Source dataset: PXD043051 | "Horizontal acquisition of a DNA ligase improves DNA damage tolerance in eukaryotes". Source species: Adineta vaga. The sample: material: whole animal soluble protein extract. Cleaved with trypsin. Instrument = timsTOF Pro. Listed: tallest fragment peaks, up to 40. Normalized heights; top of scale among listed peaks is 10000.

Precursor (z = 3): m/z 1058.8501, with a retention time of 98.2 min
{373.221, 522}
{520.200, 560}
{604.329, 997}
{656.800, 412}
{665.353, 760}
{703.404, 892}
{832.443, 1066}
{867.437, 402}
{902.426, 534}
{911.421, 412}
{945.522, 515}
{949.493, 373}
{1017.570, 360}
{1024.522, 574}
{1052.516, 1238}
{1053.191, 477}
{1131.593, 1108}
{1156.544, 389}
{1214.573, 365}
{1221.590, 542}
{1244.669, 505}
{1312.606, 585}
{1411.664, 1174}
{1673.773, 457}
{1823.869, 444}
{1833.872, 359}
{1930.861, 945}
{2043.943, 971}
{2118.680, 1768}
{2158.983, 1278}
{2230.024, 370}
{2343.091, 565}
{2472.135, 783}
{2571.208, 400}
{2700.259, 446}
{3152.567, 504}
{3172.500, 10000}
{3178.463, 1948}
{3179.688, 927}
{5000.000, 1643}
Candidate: IHESVVMDLC[+57.0215]QVFDQELDALEVETVQK (99%)
Formula: C137H220N34O48S2
Calculated mass: 3173.5261 Da
Error: +0.8 ppm
Matched intensity: 42%
Bonds covered: 14 of 26
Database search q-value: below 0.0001
Stretches of unproven order: I1-V6, M7-D8, C10-Q11, F13-D14, Q15-E16, T24-K27
Peak labels:
{373.221, 522} = ?
{520.200, 560} = int. FDQE
{604.329, 997} = y5
{656.800, 412} = b11(2+)
{665.353, 760} = b6
{703.404, 892} = y6
{832.443, 1066} = y7
{867.437, 402} = ?
{902.426, 534} = ?
{911.421, 412} = b8
{945.522, 515} = y8
{949.493, 373} = ?
{1017.570, 360} = ?
{1024.522, 574} = b9
{1052.516, 1238} = ?
{1053.191, 477} = precursor-17(3+)
{1131.593, 1108} = y10
{1156.544, 389} = ?
{1214.573, 365} = ?
{1221.590, 542} = ?
{1244.669, 505} = y11
{1312.606, 585} = b11
{1411.664, 1174} = b12
{1673.773, 457} = b14
{1823.869, 444} = ?
{1833.872, 359} = ?
{1930.861, 945} = b16
{2043.943, 971} = b17
{2118.680, 1768} = ?
{2158.983, 1278} = b18
{2230.024, 370} = b19
{2343.091, 565} = b20
{2472.135, 783} = b21
{2571.208, 400} = b22
{2700.259, 446} = b23
{3152.567, 504} = ?
{3172.500, 10000} = ?
{3178.463, 1948} = ?
{3179.688, 927} = ?
{5000.000, 1643} = ?